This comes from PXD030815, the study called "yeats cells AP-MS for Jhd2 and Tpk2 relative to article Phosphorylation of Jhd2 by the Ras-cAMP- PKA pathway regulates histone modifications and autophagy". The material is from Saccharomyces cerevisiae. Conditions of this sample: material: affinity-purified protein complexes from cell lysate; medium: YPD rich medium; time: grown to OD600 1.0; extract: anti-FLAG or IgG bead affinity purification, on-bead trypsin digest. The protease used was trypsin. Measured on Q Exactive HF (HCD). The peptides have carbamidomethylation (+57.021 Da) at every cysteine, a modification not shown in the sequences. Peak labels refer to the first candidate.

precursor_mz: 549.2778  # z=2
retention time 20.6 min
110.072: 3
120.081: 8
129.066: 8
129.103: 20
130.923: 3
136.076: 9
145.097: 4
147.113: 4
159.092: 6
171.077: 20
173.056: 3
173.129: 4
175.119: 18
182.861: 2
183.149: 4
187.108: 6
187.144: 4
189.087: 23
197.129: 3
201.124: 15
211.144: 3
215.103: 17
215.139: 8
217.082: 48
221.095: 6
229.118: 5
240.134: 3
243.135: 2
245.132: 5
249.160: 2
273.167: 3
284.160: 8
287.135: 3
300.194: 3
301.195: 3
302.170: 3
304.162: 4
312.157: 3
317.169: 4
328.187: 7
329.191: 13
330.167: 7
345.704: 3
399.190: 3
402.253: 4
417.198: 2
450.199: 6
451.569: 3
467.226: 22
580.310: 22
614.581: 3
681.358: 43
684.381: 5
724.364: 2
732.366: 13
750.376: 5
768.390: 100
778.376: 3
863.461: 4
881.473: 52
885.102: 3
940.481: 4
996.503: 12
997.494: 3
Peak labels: 175.119: y1+, 304.162: y2+, 467.226: y3+, 580.310: y4+, 681.358: y5+, 768.390: y6+, 881.473: y7+, 996.503: y8+, 217.082: b2+, 330.167: b3+, 417.198: b4+, 287.135: y2-NH3+, 450.199: y3-NH3+, 750.376: y6-H2O+, 863.461: y7-H2O+, 312.157: b3-H2O+, 399.190: b4-H2O+, 189.087: a2+, 302.170: a3+, 173.129: int. LS-CO, 187.144: int. TI-CO, 197.129: int. TI-H2O, 201.124: int. LS, 215.139: int. TI, 229.118: int. DL, 136.076: imm. Y
Rank 1: TDLSTIYER
Assignment confidence: 99%
Modifications: none
Calculated mass: 1096.5401 Da
Cleavages seen: 8 of 8
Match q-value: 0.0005